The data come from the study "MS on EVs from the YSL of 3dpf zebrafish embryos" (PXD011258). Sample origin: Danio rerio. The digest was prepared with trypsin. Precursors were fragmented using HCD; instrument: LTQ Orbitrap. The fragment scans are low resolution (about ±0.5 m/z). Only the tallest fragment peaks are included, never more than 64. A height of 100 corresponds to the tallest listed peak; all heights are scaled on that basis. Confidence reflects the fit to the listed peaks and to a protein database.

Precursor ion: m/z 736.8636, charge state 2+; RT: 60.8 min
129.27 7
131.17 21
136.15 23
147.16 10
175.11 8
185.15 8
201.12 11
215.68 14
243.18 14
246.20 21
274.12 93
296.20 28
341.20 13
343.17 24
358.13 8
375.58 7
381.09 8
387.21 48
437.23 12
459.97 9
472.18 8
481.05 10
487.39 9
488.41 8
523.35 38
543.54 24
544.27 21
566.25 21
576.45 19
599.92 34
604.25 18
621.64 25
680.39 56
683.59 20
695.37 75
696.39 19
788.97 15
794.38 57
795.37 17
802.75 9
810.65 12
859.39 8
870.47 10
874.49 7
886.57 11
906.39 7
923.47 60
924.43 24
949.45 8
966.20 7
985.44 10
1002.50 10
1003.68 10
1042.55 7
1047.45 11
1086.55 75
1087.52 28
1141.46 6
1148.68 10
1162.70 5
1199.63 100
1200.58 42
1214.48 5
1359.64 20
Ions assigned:
ion	m/z
y1 +R	175.11
y4 +YKG	523.35
y6 +GD	695.37
y7 +V	794.38
y8 +E	923.47
y9 +Y	1086.55
y10 +L	1199.63
y11 +C(+57.02)	1359.64
y11++	680.39
b2 +IC(+57.02)	274.12
b3 +L	387.21
y3-NH3	343.17
y8-NH3	906.39
a2	246.20
imm(Y)	136.15
y6 13C	696.39
y7 13C	795.37
y8 13C	924.43
y9 13C	1087.52
y10 13C	1200.58
First choice: IC(+57.02)LYEVGDYKGR (99%)
Modified residues: carbamidomethylation on C2 | Formula: C65H101N17O20S | Theoretical neutral mass: 1471.7129 Da | Mass error: -0.2 ppm | Cleavages seen: 8 of 11 | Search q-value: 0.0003 | Order not fixed by the main ion series: G7-D8, Y9-G11